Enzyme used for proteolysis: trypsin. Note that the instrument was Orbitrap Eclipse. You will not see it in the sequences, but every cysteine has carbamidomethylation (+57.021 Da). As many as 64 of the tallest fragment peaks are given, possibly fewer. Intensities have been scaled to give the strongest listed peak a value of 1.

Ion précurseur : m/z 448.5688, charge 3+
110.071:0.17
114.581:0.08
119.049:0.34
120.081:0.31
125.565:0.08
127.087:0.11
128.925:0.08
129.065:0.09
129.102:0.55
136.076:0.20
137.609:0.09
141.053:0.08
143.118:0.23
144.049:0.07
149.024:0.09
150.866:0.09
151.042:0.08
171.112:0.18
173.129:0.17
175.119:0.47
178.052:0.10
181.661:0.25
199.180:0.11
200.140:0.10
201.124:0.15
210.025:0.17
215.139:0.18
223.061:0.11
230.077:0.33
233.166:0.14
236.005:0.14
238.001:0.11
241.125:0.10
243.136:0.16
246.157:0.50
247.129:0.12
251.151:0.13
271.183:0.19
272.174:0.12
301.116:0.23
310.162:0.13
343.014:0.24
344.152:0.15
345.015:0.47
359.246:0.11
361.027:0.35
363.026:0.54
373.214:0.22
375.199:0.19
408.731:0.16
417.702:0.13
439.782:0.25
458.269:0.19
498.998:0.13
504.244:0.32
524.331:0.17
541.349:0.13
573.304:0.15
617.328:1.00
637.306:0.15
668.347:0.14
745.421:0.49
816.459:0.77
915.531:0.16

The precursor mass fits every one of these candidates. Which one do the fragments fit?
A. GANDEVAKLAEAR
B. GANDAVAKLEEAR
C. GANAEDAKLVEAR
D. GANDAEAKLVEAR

Pick B, GANDAVAKLEEAR.

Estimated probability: 0.99
What each peak is: b2 at 129.07, y1 at 175.12, y2 at 246.16, int(AND) at 301.12, y6^2+ at 373.21, y3 at 375.20, y7^2+ at 408.73, y8^2+ at 458.27, y4 at 504.24, y5 at 617.33, y6 at 745.42, y7 at 816.46, y8 at 915.53